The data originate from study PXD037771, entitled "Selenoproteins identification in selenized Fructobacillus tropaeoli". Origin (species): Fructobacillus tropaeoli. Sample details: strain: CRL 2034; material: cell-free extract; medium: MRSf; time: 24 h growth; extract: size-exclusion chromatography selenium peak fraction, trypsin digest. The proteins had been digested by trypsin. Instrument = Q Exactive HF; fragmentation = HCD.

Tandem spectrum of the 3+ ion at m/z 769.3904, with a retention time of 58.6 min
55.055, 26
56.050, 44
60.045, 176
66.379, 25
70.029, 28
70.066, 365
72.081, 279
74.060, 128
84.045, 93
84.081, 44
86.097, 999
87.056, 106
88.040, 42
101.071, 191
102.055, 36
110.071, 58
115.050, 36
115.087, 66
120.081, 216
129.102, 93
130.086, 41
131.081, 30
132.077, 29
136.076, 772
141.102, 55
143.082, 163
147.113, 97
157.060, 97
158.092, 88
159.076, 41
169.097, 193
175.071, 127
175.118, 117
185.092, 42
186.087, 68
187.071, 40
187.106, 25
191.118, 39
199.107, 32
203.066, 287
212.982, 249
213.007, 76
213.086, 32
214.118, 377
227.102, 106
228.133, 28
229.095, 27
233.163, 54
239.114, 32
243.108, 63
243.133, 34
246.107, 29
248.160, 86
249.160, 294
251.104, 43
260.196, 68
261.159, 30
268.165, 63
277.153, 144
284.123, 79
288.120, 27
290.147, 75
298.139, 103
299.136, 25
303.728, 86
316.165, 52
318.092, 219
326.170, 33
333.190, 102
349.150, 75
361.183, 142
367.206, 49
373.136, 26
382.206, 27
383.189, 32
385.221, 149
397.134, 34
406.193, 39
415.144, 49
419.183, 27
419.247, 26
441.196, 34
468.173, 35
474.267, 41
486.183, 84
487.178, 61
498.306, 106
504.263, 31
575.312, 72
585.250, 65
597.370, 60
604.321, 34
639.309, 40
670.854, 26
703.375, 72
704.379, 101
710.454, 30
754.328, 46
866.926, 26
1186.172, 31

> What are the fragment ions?
86.097 imm L/I, 70.066 imm P, 203.066 b2, 72.081 imm V, 318.092 b3, 101.071 imm Q, 60.045 a1, 385.221 y3, 74.060 y1²⁺, 175.071 a2, 498.306 y4, 87.056 imm N, 147.113 y1, 84.045 imm E-H2O, 129.102 y1-H2O, 248.160 y2, 486.183 b5, 284.123 DPA internal, 585.250 b6, 268.165 PAV internal, 487.178 NQED internal, 597.370 y5, 110.071 imm H, 367.206 y3-H2O, 415.144 b4, 84.081 imm K-NH3, 88.040 imm D, 130.086 y1-NH3, 639.309 PAVNQE internal, 102.055 imm E, 468.173 b5-H2O, 397.134 b4-H2O, 383.189 DPAV internal, 710.454 y6, 382.206 PAVN internal, 373.136 QED internal

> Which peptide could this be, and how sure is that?
SDDPAVNQEDIQLGNLVIHTK (99%)

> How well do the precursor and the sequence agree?
The expected m/z is 769.3923, making the error -2.4 ppm.

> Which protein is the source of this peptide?
Transcriptional regulatory protein WalR (FTRO_0080290, A0A3F3HB24), residues 125 to 145.

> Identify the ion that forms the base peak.
That's imm L/I at m/z 86.097, in other words the immonium ion of leucine or isoleucine.

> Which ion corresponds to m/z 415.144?
m/z 415.144, ion b4, the first 4 residues (SDDP), charge 1+.